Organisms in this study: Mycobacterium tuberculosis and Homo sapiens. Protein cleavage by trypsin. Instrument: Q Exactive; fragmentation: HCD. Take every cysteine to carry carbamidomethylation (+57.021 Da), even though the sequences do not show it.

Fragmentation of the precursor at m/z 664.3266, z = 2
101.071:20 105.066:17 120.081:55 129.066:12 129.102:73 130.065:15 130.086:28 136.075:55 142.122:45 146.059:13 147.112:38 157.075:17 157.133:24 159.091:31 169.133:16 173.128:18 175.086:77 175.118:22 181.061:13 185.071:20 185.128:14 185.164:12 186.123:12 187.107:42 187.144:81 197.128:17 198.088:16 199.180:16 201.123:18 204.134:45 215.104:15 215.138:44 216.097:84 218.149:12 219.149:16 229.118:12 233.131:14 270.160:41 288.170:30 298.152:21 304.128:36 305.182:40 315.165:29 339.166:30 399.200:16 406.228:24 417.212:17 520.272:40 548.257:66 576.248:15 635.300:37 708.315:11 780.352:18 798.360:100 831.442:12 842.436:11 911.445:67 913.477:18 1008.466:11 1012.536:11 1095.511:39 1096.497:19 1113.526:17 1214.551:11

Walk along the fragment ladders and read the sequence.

The precursor has m/z 664.3266 and charge 2+, which gives a neutral mass of 1326.639 Da.

y series, C-terminal residue first, counted from water plus a proton (19.018):
y1 147.112: +128.094 = K
y2 204.134: +57.022 = G
y3 305.182: +101.048 = T
y4 406.228: +101.046 = T
y5 520.272: +114.044 = N
y6 635.300: +115.028 = D
y7 798.360: +163.060 = Y
y8 911.445: +113.085 = L/I
y(n) 1113.526: +202.081 = a gap, perhaps A + M, or T + T
What remains between the final y ion and the whole peptide (MH+)? 214.12 = a gap, perhaps L/I + T

b series, N-terminal residue first, counted from a proton (1.007):
b2 215.138: +214.131 = a gap, perhaps L/I + T
b(n) 417.212: +202.074 = a gap, perhaps A + M, or D + S

Partial sequence: (214.131 Da)(202.074 Da)LYDNTTGK. Each L may be isoleucine.

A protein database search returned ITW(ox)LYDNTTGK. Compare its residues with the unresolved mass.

The gap of 214.131 is IT, calculated 214.132.
The gap of 202.074 is W(ox), calculated 202.074.
Total: 1326.646 Da calculated, 1326.639 Da from the precursor.

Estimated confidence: 90%
Fragment assignments: y7 = 798.360, int(NT) = 216.097, a2 = 187.144, y1-H2O = 129.102, y8 = 911.445, y9-H2O++ = 548.257, imm(Y) = 136.075, y2 = 204.134, b2 = 215.138, y2-NH3 = 187.107, y3 = 305.182, y5 = 520.272, y9-H2O = 1095.511, y1 = 147.112, y6 = 635.300, int(TW(ox)) = 304.128, imm(W) = 159.091, y1-NH3 = 130.086, y4 = 406.228, y9-NH3 = 1096.497, y7-H2O = 780.352, b3 = 417.212, b2-H2O = 197.128, y9 = 1113.526, b3-H2O = 399.200, int(NT-H2O) = 198.088, y2-H2O = 186.123